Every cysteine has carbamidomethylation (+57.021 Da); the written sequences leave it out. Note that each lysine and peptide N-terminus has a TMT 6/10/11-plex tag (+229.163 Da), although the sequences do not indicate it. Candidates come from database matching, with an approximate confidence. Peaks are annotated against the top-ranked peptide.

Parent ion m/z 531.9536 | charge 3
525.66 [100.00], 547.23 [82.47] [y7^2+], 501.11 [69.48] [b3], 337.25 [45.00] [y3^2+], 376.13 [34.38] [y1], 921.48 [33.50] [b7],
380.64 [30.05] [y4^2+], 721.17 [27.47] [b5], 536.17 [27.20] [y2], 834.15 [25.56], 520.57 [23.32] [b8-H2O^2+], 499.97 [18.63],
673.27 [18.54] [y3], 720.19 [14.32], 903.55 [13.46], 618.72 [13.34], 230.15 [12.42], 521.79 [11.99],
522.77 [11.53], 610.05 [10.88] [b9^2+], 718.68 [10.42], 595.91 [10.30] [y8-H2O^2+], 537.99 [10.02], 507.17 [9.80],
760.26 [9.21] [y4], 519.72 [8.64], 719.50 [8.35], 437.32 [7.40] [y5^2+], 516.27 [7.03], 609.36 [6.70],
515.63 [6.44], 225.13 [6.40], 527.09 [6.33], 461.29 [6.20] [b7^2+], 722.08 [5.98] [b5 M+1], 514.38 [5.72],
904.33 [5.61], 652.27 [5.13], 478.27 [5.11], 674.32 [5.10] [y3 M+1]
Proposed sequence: VGDYGLSHCK
Posterior probability: 99%
Alternative assignments: none found
Formula: C64[13C]8H114N16[15N]2O20S | Calculated monoisotopic mass: 1592.8387 Da | Bond coverage: 6 of 9 | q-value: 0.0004 | From protein: Serine/threonine-protein kinase LMTK1 (Aatk, Q80YE4) | Protein positions: 270-279 | Taxon: Mus musculus | Measured neutral mass: 1592.839 Da | Residues the ladder does not order: V1-D3, Y4-G5

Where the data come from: Species in the dataset: Homo sapiens and Mus musculus. The sample: material: hippocampus; tmt channels: Ubqln2 knockout and wild type littermates mixed; method: TMT10-plex SPS-MS3, Orbitrap Fusion; fraction: 9. The protease here was trypsin. Tandem mass spectra were obtained by CID. Expect fragment mass errors of up to 0.5 m/z.